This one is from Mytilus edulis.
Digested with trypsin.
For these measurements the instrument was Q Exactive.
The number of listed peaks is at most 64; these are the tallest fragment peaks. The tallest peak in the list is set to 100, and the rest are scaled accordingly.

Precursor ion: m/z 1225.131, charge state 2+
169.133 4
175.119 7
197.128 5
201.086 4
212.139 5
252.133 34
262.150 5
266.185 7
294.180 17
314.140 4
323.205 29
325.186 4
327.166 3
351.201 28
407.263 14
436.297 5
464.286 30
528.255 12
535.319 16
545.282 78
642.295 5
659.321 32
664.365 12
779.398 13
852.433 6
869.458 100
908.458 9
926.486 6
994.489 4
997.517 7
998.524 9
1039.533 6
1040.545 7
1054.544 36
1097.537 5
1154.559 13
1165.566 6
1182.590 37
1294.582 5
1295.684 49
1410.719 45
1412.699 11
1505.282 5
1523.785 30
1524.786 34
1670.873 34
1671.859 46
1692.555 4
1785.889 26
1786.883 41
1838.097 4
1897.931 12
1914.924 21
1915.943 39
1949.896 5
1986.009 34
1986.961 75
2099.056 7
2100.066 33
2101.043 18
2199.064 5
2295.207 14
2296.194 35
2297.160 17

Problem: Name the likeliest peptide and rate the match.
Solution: GPPVLAEDFLDIQGQPINPWSR (prob. 99%)

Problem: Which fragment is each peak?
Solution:
| m/z | ion |
|---|---|
| 869.458 | y7 |
| 545.282 | y4 |
| 1295.684 | y11 |
| 1410.719 | y12 |
| 1786.883 | y15 isotope |
| 1915.943 | y16 isotope |
| 1182.590 | y10 |
| 1054.544 | y9 |
| 2296.194 | y20 isotope |
| 1670.873 | y14 |
| 1524.786 | y13 isotope |
| 252.133 | b3 |
| 1986.009 | y17 |
| 659.321 | y5 |
| 464.286 | b5 |
| 1523.785 | y13 |
| 323.205 | a4 |
| 351.201 | b4 |
| 1785.889 | y15 |
| 1914.924 | y16 |
| 294.180 | internal-PPV |
| 535.319 | b6 |
| 2295.207 | y20 |
| 407.263 | internal-PPVL |
| 779.398 | b8 |
| 1154.559 | b11 |
| 1897.931 | y16-NH3 |
| 528.255 | y4-NH3 |
| 664.365 | b7 |
| 908.458 | b9-H2O |
| 998.524 | y8 isotope |
| 175.119 | y1 |
| 997.517 | y8 |
| 2099.056 | y18 |
| 1040.545 | b10 isotope |
| 852.433 | y7-NH3 |
| 1039.533 | b10 |
| 1165.566 | y10-NH3 |
| 642.295 | y5-NH3 |
| 197.128 | internal-PV |
| 262.150 | y2 |
| 325.186 | internal-PIN |
| 169.133 | internal-PV-CO |
| 201.086 | internal-AE |

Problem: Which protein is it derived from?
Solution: Vacuolar proton pump subunit B (MEDL_8795, A0A8S3QEM3), residues 128 to 149 (other genes whose proteins hold it: 1).

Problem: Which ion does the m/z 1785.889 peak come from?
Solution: The identity of the m/z 1785.889 peak is y15: the last 15 residues (DFLDIQGQPINPWSR), charge 1+.

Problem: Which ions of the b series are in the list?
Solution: b3, b4, b5, b6, b7, b8, b10 and b11.